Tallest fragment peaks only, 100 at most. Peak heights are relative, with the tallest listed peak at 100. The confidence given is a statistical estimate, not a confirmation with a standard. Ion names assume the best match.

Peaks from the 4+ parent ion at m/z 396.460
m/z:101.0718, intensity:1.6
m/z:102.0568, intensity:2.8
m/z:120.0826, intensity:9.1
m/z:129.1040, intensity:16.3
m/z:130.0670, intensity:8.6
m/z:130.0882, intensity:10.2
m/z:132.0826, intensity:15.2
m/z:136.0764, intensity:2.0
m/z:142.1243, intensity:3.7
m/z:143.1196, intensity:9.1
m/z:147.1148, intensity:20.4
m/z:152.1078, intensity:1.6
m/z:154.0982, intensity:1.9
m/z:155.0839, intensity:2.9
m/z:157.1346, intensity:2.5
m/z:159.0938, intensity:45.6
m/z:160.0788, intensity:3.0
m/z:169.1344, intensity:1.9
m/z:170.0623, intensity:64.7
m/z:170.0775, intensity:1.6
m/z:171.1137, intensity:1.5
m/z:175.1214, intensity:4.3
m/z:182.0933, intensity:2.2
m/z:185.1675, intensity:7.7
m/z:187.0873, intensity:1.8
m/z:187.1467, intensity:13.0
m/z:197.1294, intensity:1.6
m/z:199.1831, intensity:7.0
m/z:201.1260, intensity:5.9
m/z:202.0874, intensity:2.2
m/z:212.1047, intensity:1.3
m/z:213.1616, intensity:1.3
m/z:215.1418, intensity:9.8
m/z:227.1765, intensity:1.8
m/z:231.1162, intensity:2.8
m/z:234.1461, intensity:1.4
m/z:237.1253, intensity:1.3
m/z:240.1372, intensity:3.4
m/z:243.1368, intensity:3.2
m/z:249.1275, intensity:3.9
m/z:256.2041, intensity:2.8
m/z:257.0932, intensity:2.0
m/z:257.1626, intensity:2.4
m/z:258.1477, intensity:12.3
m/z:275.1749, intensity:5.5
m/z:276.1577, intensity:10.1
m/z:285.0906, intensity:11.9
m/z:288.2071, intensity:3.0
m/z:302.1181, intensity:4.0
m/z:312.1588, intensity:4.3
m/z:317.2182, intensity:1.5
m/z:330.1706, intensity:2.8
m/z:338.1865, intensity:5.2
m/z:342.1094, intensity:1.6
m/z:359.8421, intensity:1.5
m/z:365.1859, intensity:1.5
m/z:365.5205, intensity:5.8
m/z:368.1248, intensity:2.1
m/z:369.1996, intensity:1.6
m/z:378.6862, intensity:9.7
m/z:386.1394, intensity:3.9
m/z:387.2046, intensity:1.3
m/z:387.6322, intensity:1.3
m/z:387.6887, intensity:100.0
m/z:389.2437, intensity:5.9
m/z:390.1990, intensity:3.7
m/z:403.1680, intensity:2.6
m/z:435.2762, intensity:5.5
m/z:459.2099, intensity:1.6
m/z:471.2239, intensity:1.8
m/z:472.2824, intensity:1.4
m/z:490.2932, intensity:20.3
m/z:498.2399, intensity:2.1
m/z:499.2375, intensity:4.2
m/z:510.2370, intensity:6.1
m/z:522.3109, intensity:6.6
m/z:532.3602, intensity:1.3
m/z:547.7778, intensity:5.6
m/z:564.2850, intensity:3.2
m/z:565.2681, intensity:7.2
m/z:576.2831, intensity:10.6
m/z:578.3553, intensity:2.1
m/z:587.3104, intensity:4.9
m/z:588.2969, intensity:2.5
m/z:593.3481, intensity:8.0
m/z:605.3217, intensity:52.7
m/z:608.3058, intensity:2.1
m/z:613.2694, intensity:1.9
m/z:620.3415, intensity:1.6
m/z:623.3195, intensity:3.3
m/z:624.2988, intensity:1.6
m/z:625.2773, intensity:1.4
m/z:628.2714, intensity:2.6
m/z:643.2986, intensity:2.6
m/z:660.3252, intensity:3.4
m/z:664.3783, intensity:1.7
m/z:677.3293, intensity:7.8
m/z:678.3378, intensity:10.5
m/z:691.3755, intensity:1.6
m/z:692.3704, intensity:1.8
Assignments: 175.12 y1 +R | 369.20 y3 +HG | 498.24 y4 +E | 613.27 y5 +D | 499.24 y9(2+) | 547.78 y10(2+) +P | 365.52 y10(3+) | 213.16 b2 +VI | 185.17 a2 | 102.06 Imm-E | 120.08 Imm-F
Top hit: VIEFPNAAKDEHGR (prob. 0.65); or anything else (prob. 0.35)

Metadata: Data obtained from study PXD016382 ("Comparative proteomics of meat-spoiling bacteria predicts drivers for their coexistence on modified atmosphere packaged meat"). The sample: material: bacterial cells; medium: meat simulation medium; time: exponential growth phase. The protease here was trypsin. Tandem mass spectra were obtained on Q Exactive HF-X by means of HCD fragmentation.